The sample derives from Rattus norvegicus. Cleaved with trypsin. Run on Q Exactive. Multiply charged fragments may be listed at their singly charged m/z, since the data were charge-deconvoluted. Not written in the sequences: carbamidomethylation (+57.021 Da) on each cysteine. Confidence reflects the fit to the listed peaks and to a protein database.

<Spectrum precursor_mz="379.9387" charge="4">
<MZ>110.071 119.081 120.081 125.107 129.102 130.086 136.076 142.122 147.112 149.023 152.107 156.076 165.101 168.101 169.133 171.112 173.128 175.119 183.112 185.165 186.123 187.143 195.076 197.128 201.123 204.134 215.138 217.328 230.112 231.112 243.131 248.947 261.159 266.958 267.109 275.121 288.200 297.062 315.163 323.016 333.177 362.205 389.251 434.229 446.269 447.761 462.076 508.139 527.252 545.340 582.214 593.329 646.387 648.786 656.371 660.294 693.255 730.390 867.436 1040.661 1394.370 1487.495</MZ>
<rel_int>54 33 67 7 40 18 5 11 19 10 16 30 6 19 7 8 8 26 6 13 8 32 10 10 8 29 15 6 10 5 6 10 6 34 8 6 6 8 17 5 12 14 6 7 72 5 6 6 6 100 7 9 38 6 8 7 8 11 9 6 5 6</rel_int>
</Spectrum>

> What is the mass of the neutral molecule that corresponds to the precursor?
That works out to 1515.726 Da: (m/z − 1.00728) × 4.

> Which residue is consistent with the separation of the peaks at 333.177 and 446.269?
The residue matching the gap of 113.092 is leucine or isoleucine (L/I), residue mass 113.084.

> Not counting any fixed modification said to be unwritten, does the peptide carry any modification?
The answer is no.

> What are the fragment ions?
110.071 Imm-H | 120.081 Imm-F | 129.102 y1-H2O | 130.086 y1-NH3 | 147.112 y1 | 186.123 y2-H2O | 187.143 a2 | 197.128 b2-H2O | 204.134 y2 | 215.138 b2 | 315.163 y3-H2O | 333.177 y3 | 434.229 y7 2+ | 446.269 y4 | 593.329 y5 | 648.786 b10-NH3 2+ | 730.390 y6 | 867.436 y7

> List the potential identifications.
ITQFCHHFLEGK - confident

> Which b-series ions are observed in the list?
b2.

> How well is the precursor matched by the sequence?
The calculated m/z comes out at 379.9396, for an error of -2.4 ppm.

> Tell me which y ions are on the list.
y1, y2, y3, y4, y5, y6 and y7.

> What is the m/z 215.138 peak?
Identity of m/z 215.138: b2 - the first 2 residues (IT), charge 1+.